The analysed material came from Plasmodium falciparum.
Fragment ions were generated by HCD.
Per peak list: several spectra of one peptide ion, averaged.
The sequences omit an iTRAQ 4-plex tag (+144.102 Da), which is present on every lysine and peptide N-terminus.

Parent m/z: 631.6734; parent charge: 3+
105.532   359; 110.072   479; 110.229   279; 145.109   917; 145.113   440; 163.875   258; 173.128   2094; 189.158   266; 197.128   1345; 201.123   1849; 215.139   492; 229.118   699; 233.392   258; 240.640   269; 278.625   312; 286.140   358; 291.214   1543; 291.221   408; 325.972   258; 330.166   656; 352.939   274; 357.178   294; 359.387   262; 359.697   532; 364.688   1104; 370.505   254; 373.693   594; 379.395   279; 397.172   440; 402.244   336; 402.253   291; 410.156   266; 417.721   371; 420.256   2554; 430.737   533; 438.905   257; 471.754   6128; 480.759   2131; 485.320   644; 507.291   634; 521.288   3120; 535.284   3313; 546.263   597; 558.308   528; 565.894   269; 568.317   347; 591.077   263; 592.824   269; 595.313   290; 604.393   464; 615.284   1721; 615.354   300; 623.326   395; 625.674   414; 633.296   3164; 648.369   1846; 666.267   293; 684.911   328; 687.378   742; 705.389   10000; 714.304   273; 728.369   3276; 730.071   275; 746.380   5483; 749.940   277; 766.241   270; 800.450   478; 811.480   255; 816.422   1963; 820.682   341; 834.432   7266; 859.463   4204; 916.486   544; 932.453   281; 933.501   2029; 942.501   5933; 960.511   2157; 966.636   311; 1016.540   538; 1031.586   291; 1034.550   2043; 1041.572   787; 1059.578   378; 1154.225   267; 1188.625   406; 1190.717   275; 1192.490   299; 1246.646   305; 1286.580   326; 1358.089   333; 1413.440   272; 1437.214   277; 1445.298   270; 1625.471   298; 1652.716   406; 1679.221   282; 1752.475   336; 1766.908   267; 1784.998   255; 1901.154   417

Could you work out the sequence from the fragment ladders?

In neutral form, the 3+ precursor at m/z 631.6734 has a mass of 1891.998 Da.

In the y series, reading runs from the C-terminus and begins at water plus a proton (19.018):
y1 291.214: +272.196 = K(+144.10)
y2 420.256: +129.042 = E
y3 535.284: +115.028 = D
y4 648.369: +113.085 = L/I
y5 705.389: +57.020 = G
y6 834.432: +129.043 = E
y7 933.501: +99.069 = V
y8 1034.550: +101.049 = T
From the end of the y ladder to the whole peptide (MH+): 858.46 = a gap of unknown composition

b series, read from the N-terminus, starting from a proton (1.007):
b(n) 546.263: +545.256 = a gap of unknown composition
b(n) 633.296: +87.033 = S
b(n) 746.380: +113.084 = L/I
b(n) 859.463: +113.083 = L/I
b(n) 960.511: +101.048 = T
b(n) 1059.578: +99.067 = V
b(n) 1188.625: +129.047 = E

Result: [545.256]SLLTVEGLDEK, incomplete where a mass is shown. Leu and Ile weigh the same, so both are written L.

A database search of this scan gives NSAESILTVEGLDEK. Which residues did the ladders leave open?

545.256 Da is (+144.10)-NSAE, whose residues add up to 545.257.
The whole peptide comes to 1891.998 Da, against 1891.998 measured.

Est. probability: 0.99
Explained peaks:
mz,ion
291.214,y1
420.256,y2
535.284,y3
648.369,y4
705.389,y5
834.432,y6
417.721,y6 2+
933.501,y7
1034.550,y8
546.263,b4
633.296,b5
746.380,b6
859.463,b7
960.511,b8
1059.578,b9
1188.625,b10
402.244,y2-H2O
687.378,y5-H2O
816.422,y6-H2O
1016.540,y8-H2O
615.284,b5-H2O
728.369,b6-H2O
942.501,b8-H2O
1041.572,b9-H2O
1031.586,a9
625.674,p-H2O 3+
173.128,internal SI-CO
197.128,internal LT-H2O
201.123,internal SI
215.139,internal LT
229.118,internal VE
286.140,internal VEG
330.166,internal ESI
145.109,cleaved tag